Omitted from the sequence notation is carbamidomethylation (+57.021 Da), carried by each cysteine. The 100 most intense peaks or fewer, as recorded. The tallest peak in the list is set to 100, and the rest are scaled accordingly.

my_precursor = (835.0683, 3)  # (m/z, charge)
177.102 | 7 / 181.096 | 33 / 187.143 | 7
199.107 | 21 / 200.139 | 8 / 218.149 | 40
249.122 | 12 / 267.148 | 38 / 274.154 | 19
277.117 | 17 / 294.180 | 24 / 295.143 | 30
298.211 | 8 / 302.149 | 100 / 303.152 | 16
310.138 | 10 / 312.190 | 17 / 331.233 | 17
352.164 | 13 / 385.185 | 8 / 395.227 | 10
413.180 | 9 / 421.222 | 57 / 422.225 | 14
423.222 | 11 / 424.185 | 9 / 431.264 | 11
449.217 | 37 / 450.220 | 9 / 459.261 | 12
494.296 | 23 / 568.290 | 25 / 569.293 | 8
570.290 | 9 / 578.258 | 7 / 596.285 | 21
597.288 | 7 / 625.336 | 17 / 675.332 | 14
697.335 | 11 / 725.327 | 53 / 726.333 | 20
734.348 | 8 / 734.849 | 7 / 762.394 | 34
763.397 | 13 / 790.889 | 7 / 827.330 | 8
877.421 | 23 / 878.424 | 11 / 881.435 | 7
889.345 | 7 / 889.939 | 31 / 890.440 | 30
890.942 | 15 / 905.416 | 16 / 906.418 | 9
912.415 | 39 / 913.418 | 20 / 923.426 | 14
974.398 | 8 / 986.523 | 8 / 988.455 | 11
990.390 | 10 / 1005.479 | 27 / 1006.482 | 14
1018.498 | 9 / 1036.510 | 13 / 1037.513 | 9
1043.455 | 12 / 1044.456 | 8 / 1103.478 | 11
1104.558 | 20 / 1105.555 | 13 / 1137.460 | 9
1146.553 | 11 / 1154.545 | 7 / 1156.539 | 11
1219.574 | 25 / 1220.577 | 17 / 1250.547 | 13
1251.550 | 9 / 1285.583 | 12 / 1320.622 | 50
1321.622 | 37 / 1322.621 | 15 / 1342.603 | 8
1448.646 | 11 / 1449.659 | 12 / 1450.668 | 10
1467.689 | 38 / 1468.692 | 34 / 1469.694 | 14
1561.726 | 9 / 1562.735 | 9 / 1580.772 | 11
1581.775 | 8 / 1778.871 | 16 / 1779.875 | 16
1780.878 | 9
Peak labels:
b3	302.15
a4	421.22
b6	725.33
y11	1320.62
y2	218.15
y12	1467.69
int(FF-CO)	267.15
y11 iso1	1321.62
b4	449.22
y6	762.39
y12 iso1	1468.69
int(PT-H2O)	181.10
y15++	889.94
int(FF)	295.14
y15++ iso1	890.44
y8	1005.48
a5	568.29
y10	1219.57
int(PTL-H2O)	294.18
y7	877.42
y4	494.30
b5	596.29
int(PT)	199.11
b6 iso1	726.33
a3	274.15
y10 iso1	1220.58
y5	625.34
int(PTL)	312.19
int(FE)	277.12
y3	331.23
b8-H2O	905.42
b3 iso1	303.15
y15	1778.87
y15 iso1	1779.88
y11 iso2	1322.62
y15++ iso2	890.94
int(PTLFTD)	675.33
b8	923.43
a4 iso1	422.23
y8 iso1	1006.48
y12 iso2	1469.69
y6 iso1	763.40
b9	1036.51
int(GFF)	352.16
int(FT)	249.12
int(PTLF)	459.26
a6	697.34
y7 iso1	878.42
y8-NH3	988.46
y13	1580.77
y15 iso2	1780.88
int(FFE)	424.19
b8-H2O iso1	906.42
b9-H2O	1018.50
b4 iso1	450.22
b9 iso1	1037.51
a5 iso1	569.29
y13 iso1	1581.78
y12++	734.35
y2-H2O	200.14
y13++	790.89
b5 iso1	597.29
y12++ iso1	734.85
Leading candidate: PGFFFEPTLFTDVQDHMYIAK - almost certain
Formula: C120H167N25O32S; Explained intensity: 77%; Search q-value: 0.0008; Protein's organism: Dicentrarchus labrax; Order not shown by the fragments: P1-F3, P7-T8, D12-V13, A20-K21

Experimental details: Sample origin: Dicentrarchus labrax. Sample details: material: liver; time: 85 days of feeding. Proteins were subjected to digestion with trypsin. MS used: Q Exactive.